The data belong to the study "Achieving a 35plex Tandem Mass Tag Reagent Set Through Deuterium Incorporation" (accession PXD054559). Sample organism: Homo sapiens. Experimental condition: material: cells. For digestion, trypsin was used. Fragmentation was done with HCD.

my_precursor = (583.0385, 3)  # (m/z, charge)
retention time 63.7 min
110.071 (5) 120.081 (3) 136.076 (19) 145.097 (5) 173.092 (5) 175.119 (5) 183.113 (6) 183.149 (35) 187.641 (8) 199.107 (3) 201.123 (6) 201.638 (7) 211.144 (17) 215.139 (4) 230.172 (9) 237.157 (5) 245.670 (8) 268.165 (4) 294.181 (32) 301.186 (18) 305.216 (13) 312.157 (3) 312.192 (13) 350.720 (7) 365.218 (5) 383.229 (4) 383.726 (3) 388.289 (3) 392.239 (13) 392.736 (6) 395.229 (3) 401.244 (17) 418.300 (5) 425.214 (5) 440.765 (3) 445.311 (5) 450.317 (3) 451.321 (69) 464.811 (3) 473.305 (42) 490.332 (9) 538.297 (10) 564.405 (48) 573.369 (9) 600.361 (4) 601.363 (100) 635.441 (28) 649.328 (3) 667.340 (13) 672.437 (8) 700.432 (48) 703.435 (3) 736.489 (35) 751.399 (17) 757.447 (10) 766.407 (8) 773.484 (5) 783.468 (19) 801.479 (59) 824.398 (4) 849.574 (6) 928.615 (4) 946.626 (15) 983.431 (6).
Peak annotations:
145.097	TA-CO internal
173.092	TA internal
183.113	VT-H2O internal
183.149	PL-CO internal
199.107	TP internal
201.123	VT internal
211.144	PL internal
215.139	LT internal
294.181	TPL-H2O internal
305.216	whole tag
312.192	TPL internal
383.229	PLTA internal
445.311	a2
451.321	y1
464.811	y6-H2O 2+
473.305	b2
564.405	y2
573.369	a3
601.363	b3
635.441	y3
672.437	a4
700.432	b4
736.489	y4
773.484	a5
783.468	b5-H2O
801.479	b5
849.574	y5
928.615	y6-H2O
946.626	y6
Proposed peptide: [TMTpro]-PAQVTPLTALK[TMTpro]
Reliability: 99%
Close rivals: none close
Modifications: a TMTpro tag on the N-terminus and a TMTpro tag on K11
Formula: C68[13C]14H141N15[15N]4O21
Precursor error: +2.1 ppm
Share of listed intensity explained: 72%
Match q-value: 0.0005
Precursor neutral mass: 1746.094 Da
Order not shown by the fragments: P1-A2